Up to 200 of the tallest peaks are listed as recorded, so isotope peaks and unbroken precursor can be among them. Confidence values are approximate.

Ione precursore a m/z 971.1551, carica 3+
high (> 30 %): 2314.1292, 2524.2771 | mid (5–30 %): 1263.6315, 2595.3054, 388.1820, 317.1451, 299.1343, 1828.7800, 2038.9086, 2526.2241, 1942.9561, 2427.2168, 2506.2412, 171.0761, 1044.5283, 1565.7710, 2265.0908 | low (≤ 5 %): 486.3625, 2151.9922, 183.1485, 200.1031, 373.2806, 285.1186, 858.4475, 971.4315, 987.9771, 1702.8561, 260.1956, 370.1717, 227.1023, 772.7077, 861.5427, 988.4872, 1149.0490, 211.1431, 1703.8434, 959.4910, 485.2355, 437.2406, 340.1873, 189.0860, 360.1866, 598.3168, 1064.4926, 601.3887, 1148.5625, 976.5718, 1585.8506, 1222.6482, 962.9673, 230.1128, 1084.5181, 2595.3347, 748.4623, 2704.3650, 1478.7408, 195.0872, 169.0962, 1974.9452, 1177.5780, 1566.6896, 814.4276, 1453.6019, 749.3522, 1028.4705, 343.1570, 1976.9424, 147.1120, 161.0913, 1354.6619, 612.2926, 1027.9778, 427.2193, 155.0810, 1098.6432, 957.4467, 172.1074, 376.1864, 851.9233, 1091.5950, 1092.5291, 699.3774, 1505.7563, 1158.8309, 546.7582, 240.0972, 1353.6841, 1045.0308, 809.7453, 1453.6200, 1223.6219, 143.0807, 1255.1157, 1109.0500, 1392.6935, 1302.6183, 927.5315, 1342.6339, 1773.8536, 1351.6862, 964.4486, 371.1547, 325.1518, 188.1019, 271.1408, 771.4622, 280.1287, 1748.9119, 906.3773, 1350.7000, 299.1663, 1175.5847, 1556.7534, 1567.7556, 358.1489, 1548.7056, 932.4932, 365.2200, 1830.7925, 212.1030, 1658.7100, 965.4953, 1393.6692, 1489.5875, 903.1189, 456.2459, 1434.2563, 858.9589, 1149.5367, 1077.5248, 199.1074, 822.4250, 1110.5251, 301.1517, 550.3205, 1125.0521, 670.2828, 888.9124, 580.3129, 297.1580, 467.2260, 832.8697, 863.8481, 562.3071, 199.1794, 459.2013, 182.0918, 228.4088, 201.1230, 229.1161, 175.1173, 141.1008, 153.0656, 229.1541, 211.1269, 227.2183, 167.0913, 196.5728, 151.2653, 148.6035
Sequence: STQAPLPEISNAHSQQMDDLFDILIK [99%]
Modified residues: none | Monoisotopic mass: 2910.4433 Da | Precursor error: +0.1 ppm | Cleavages seen: 23 of 25 | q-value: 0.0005 | From protein: Myocardin-related transcription factor B (MRTFB, Q9ULH7) | Neutral mass: 2910.443 Da | Residues the ladder does not order: S1-T2, S10-N11
Assigned peaks: 2314.1292 (y20); 2524.2771 (y22); 2595.3054 (y23); 388.1820 (b4); 317.1451 (b3); 299.1343 (b3-18); 2427.2168 (y21); 2506.2412 (y22-18); 171.0761 (b2-18); 1044.5283 (y18^2); 1565.7710 (y13); 486.3625 (y4); 183.1485 (PL-28 internal); 200.1031 (QA internal); 373.2806 (y3); 987.9771 (y17^2); 1702.8561 (y14); 260.1956 (y2); 370.1717 (b4-18); 227.1023 (PE internal); 861.5427 (y7); 988.4872 (y17^2 iso1); 1149.0490 (y20-17^2); 211.1431 (PL internal); 485.2355 (b5); 437.2406 (PLPE internal); 340.1873 (LPE internal); 189.0860 (b2); 360.1866 (a4); 598.3168 (b6); 601.3887 (y5); 1148.5625 (y20-18^2); 976.5718 (y8); 1222.6482 (y10); 230.1128 (TQ internal); 748.4623 (y6); 1478.7408 (y12); 169.0962 (AP internal); 1974.9452 (y17); 147.1120 (y1); 161.0913 (a2); 612.2926 (PEISNA internal); 427.2193 (PEIS internal); 172.1074 (QA-28 internal); 376.1864 (DLF internal); 851.9233 (y14^2); 1091.5950 (y9); 1353.6841 (y24-17^2); 1045.0308 (y18^2 iso1); 1109.0500 (y19^2); 1773.8536 (y15); 371.1547 (b4-17); 1350.7000 (y11); 212.1030 (TQ-18 internal); 199.1074 (PE-28 internal); 301.1517 (TQA internal); 550.3205 (PLPEI internal); 580.3129 (b6-18); 467.2260 (b5-18); 201.1230 (IS internal); 229.1161 (DL internal); 141.1008 (AP-28 internal)

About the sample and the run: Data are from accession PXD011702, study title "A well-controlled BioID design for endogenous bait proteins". The sample analysed here came from Homo sapiens. The study develops a BioID proximity-labelling design for endogenous p53 in which a T2A-BirA* module is knocked into the TP53 locus and a base editor converts T2A cleavage into a p53-BirA* fusion, giving isogenic control and bait populations. Endogenous-design samples are compared with forced overexpression of p53-BirA* and parental controls by label-free quantification after doxorubicin treatment, in biological triplicate. The protease here was trypsin. Mass spectrometer used: Q Exactive. These are deconvoluted peaks, so an ion of higher charge, the precursor included, can appear at its 1+ m/z.